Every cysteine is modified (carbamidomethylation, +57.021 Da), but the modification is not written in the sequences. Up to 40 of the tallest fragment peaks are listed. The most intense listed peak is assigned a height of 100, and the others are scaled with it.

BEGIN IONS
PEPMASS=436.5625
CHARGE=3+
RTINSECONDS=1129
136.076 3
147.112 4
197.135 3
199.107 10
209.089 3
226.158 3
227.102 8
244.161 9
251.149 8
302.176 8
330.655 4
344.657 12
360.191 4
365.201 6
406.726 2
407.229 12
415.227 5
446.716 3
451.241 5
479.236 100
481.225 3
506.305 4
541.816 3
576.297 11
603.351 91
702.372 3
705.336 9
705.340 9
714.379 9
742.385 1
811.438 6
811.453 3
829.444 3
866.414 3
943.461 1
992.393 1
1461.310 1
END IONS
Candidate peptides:
* HLNNPEPVYPK, probability 0.99
Residues whose order the peaks leave open: H1-L2
What each peak is: 136.076 [imm Y] | 147.112 [y1] | 199.107 [int(PE-CO)] | 227.102 [int(PE)] | 244.161 [y2] | 251.149 [b2] | 302.176 [y5++] | 344.657 [b6-NH3++] | 360.191 [int(PVY)] | 407.229 [y3] | 415.227 [y7++] | 451.241 [a4] | 479.236 [b4] | 506.305 [y4] | 576.297 [b5] | 603.351 [y5] | 705.336 [b6] | 714.379 [y6-H2O] | 811.438 [y7-H2O] | 829.444 [y7]

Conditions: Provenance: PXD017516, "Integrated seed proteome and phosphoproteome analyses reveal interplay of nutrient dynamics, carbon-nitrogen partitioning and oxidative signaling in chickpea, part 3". The sample was sourced from Cicer arietinum. Phenol extraction with methanolic ammonium acetate precipitation, TFE-based in-solution trypsin digestion, TiO2 phosphopeptide enrichment; LC-MS/MS on TripleTOF 6600. Protease for the digest: trypsin. Mass spectrometer: TripleTOF 6600.